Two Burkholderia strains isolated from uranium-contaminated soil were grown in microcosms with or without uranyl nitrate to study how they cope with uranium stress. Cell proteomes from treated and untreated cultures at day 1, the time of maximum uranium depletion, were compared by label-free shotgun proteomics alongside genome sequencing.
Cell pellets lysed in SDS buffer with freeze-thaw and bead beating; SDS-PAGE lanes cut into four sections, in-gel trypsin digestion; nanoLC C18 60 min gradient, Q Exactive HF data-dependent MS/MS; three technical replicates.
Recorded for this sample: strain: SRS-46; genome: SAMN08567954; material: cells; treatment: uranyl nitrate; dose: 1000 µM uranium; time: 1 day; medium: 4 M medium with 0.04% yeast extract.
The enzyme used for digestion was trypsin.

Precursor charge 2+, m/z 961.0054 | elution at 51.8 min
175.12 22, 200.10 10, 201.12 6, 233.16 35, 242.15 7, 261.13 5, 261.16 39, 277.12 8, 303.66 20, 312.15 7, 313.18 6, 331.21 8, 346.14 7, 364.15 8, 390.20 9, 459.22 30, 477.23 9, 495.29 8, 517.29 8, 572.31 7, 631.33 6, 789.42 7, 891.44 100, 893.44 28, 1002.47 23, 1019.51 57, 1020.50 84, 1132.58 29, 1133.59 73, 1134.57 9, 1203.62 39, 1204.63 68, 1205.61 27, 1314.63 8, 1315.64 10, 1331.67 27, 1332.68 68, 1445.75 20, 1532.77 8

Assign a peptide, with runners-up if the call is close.
LFESIQAIQPYNWGVR - 0.99

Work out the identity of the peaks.
175.12  y1
200.10  int. QA
201.12  int. SI
233.16  a2
242.15  int. IQ
261.16  b2
277.12  int. FE
313.18  int. IQA
331.21  y3
346.14  int. FES-18
364.15  int. FES
390.20  b3
459.22  b4-18
477.23  b4
517.29  y4
572.31  b5-18
631.33  y5
789.42  b7
891.44  y7
1002.47  y8-17
1203.62  y10

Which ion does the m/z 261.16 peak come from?
m/z 261.16 is assigned as b2, that is, the first 2 residues (LF), charge 1+.

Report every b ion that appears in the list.
b2, b3, b4 and b7.

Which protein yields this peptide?
Type VI secretion protein (VL15_33160, A0A0J5WGT8, Burkholderia cepacia), residues 31 to 46; it is shared, with other genes numbering 12.